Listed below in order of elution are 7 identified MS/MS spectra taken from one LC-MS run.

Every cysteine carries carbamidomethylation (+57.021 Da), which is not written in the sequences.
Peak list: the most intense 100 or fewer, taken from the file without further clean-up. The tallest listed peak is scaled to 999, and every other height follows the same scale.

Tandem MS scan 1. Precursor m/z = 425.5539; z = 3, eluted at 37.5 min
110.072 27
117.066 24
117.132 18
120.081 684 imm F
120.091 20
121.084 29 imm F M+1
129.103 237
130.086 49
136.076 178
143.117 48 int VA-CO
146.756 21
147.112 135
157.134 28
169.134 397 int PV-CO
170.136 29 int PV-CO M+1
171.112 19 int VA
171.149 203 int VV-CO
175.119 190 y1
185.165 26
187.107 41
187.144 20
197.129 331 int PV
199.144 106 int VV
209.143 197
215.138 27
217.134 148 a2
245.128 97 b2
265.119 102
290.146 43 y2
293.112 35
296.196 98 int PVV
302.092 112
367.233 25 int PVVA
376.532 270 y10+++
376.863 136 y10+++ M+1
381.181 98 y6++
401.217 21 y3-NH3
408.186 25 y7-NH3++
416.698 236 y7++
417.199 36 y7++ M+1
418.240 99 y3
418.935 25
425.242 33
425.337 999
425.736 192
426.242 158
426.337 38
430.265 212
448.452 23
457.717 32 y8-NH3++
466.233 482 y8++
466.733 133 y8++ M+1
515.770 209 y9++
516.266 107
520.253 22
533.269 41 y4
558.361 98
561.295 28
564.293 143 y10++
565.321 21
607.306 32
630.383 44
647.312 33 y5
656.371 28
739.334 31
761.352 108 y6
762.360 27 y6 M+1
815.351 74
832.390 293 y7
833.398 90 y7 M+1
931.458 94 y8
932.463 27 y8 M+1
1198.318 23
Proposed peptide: FPVVANNDKDR
Match confidence: almost certain, 99%
PTMs: none
Chemical formula: C55H87N17O18
Bonds covered: 10 of 10
Protein match: Hemolysin (BSQ49_00920, A0A3Q8CS11)

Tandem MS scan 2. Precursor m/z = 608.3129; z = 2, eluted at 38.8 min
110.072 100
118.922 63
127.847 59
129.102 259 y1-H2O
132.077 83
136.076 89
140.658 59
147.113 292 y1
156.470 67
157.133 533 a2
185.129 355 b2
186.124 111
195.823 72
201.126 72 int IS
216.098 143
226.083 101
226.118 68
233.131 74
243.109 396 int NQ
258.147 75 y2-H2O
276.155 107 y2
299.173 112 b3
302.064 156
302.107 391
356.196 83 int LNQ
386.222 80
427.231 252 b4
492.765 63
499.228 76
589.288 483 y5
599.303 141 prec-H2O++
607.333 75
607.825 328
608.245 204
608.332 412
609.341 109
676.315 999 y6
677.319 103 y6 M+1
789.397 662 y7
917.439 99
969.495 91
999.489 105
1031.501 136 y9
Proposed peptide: ALNQISPSEEK
Match confidence: almost certain, 99%
PTMs: none
Chemical formula: C51H86N14O20
Bonds covered: 7 of 10
Protein match: PTS system mannitol-specific EIICB component (BSQ49_11305, A0A3Q8CY92)

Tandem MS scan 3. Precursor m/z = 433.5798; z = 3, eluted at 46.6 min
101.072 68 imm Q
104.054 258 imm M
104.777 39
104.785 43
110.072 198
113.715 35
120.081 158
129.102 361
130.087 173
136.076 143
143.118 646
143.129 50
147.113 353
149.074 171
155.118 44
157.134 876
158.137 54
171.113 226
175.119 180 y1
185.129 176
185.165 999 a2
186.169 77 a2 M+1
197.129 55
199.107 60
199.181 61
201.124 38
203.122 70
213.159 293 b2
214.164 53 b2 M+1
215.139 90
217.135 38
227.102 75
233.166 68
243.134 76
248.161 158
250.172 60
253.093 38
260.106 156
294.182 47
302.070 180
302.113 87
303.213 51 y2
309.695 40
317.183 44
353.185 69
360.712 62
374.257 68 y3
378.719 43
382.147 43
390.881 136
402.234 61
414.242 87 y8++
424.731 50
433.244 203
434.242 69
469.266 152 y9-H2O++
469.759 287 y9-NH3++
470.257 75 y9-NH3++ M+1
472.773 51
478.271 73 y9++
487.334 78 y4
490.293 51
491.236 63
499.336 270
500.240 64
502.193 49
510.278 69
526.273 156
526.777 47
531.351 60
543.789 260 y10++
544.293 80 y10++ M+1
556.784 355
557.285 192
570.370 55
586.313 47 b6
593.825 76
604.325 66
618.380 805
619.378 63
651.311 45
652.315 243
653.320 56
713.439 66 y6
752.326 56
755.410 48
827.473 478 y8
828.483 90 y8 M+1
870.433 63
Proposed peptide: IVMQGGPELAKR
Match confidence: almost certain, 99%
PTMs: none
Chemical formula: C56H99N17O16S
Bonds covered: 8 of 11
Protein match: Fe-S cluster assembly ATPase SufC (BSQ49_06985, A0A3Q8CXP5)

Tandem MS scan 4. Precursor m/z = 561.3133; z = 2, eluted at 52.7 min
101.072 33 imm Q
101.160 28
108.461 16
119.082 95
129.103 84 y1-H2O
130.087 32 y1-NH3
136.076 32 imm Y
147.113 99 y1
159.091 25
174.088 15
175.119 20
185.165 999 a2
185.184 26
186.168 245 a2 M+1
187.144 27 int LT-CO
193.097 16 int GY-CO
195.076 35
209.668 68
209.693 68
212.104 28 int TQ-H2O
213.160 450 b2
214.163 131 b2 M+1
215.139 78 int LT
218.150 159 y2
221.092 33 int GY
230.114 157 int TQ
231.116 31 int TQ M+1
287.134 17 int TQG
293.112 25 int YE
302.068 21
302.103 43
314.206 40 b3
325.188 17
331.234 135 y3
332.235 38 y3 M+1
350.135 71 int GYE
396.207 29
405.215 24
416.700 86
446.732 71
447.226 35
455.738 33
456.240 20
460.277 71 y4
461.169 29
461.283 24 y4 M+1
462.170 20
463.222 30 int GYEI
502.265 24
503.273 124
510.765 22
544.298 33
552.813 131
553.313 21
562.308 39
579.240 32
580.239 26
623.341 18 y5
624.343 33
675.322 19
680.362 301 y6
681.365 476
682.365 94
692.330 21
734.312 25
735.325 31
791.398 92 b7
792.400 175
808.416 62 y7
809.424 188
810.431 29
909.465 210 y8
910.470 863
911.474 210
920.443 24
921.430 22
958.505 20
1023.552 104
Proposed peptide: VLTQGYEIAK
Match confidence: almost certain, 99%
PTMs: none
Chemical formula: C51H84N12O16
Bonds covered: 8 of 9
Protein match: S9 family serine peptidase (BSQ49_04755, A0A3Q8CLR4)

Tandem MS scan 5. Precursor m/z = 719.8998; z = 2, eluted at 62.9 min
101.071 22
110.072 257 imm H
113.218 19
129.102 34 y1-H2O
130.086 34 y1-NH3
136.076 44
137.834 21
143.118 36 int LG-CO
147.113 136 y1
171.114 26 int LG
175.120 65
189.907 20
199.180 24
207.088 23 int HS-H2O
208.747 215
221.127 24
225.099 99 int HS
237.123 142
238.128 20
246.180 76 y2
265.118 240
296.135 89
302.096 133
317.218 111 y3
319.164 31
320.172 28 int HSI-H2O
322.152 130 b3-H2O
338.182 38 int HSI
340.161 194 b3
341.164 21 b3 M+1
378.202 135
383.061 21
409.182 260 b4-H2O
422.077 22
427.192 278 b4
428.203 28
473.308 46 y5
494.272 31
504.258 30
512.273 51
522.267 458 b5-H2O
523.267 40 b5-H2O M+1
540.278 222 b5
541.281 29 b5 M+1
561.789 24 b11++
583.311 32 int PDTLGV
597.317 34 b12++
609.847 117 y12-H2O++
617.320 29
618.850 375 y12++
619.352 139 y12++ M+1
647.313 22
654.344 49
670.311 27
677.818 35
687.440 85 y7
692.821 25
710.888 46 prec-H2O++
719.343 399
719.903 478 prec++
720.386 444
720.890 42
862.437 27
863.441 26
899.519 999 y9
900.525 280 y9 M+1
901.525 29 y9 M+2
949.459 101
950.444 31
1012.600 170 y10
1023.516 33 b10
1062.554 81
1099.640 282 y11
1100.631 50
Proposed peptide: TTHSIPDTLGVAVK
Match confidence: almost certain, 99%
PTMs: none
Chemical formula: C63H107N17O21
Bonds covered: 10 of 13

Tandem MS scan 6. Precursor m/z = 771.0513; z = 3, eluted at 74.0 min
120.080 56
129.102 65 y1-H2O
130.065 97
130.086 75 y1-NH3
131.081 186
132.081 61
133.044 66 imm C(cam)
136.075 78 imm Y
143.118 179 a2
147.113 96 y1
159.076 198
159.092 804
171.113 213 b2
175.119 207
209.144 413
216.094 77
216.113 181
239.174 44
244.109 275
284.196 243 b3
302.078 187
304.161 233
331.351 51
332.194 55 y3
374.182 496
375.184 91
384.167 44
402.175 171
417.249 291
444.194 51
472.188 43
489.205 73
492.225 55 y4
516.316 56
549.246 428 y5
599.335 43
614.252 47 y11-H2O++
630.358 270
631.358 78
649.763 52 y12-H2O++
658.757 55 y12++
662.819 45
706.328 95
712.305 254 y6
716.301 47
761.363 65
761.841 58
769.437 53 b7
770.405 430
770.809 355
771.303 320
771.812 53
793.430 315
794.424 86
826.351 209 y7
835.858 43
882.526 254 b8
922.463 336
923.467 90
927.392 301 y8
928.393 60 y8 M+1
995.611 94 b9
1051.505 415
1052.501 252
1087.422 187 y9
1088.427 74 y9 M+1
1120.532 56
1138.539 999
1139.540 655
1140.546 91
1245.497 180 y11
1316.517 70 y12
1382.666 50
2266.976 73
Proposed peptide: VAIIEKDLIAGTCTNYGCNAK
Match confidence: almost certain, 99%
PTMs: only the fixed ones
Chemical formula: C98H163N27O33S2
Bonds covered: 14 of 20
Protein match: Pyridine nucleotide-disulfide oxidoreductase (BSQ49_09190, A0A3Q8CKN7)

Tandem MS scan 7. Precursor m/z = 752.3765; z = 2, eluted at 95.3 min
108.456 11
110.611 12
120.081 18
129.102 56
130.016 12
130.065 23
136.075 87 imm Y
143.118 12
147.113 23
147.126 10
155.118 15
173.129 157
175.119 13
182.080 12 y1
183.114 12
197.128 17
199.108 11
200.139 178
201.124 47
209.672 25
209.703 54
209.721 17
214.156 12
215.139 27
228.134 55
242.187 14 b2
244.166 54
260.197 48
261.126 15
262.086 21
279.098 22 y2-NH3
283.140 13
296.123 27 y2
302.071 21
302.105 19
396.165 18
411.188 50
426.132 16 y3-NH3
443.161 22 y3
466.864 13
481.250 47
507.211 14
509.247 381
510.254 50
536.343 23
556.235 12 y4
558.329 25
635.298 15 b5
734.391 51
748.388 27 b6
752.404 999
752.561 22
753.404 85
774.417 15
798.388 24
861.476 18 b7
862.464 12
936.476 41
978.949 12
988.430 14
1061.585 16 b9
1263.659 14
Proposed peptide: IKDYDILSLM(ox)NY
Match confidence: highly likely, 90%
PTMs: oxidation on M10
Chemical formula: C68H106N14O22S
Bonds covered: 8 of 11
Protein match: Adenine phosphoribosyltransferase (apt, A0A3Q8CCK5)

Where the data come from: Label-free proteomics of water kefir lactic acid bacteria (Lactobacillus nagelii and Lactobacillus hordei) grown alone or in co-culture with Saccharomyces cerevisiae, to predict metabolic exchange between bacteria and yeast. Cultures were grown in water kefir medium for 10 h in triplicate; this dataset holds a single-culture L. hordei run. Sample conditions: organism: Liquorilactobacillus hordei; strain: TMW 1.1822; material: whole culture cells; treatment: none (single culture); time: 10 hour; medium: water kefir medium. The protease here was trypsin. MS instrument: Q Exactive HF | fragmentation: HCD.